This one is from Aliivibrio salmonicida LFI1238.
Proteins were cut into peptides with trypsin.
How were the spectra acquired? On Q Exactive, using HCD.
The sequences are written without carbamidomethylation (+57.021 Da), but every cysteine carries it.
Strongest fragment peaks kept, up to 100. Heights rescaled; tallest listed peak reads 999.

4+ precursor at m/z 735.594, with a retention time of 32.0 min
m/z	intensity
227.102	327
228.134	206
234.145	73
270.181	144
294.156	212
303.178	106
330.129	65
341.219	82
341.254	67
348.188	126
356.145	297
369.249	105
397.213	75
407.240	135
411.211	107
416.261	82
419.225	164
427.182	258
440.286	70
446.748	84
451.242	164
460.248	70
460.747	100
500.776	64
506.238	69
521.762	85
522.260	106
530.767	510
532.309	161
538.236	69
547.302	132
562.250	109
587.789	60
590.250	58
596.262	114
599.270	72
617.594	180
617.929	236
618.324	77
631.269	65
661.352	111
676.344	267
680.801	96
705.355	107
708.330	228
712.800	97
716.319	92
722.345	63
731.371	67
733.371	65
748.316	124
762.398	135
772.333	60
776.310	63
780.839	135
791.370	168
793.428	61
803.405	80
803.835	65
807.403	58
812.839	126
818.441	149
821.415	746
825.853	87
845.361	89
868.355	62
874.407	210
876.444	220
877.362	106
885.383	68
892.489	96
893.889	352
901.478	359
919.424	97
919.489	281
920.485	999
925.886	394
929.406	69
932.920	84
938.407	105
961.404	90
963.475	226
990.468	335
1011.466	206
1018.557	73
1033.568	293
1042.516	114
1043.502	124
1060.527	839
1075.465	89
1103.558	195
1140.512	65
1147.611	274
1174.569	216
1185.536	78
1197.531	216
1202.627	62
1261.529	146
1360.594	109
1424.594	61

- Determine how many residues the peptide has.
  Its length is 26 residues.

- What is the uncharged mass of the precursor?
  Multiplying (m/z − 1.00728) by 4 gives a neutral mass of 2938.347 Da.

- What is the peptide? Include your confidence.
  VAGDKFSITVAPEEAYGEHM(+15.99)DEMIQR
Match confidence: firm
Other contenders: nothing close

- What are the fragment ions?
  303.178: y2
416.261: y3
547.302: y4
676.344: y5
791.370: y6
938.407: y7
1075.465: y8
538.236: y8(2+)
1261.529: y10
631.269: y10(2+)
1424.594: y11
712.800: y11(2+)
748.316: y12(2+)
812.839: y13(2+)
877.362: y14(2+)
925.886: y15(2+)
617.594: y15(3+)
961.404: y16(2+)
228.134: b3
618.324: b6
705.355: b7
818.441: b8
919.489: b9
460.248: b9(2+)
1018.557: b10
874.407: y7-CH4SO
1011.466: y8-CH4SO
506.238: y8-CH4SO(2+)
1140.512: y9-CH4SO
1197.531: y10-CH4SO
599.270: y10-CH4SO(2+)
1360.594: y11-CH4SO
680.801: y11-CH4SO(2+)
716.319: y12-CH4SO(2+)
780.839: y13-CH4SO(2+)
803.835: y13-H2O(2+)
845.361: y14-CH4SO(2+)
868.355: y14-H2O(2+)
893.889: y15-CH4SO(2+)
929.406: y16-CH4SO(2+)
901.478: b9-H2O
451.242: b9-H2O(2+)
500.776: b10-H2O(2+)
330.129: internal EEA
356.145: internal PEE
427.182: internal APEE
617.929: y15(3+)+i
Probably mixed in: IGVVIAGEGDAETLK [z=2] - b3 270.181, b4 369.249, y7 733.371, y10 990.468, y11 1103.558, y12 1202.627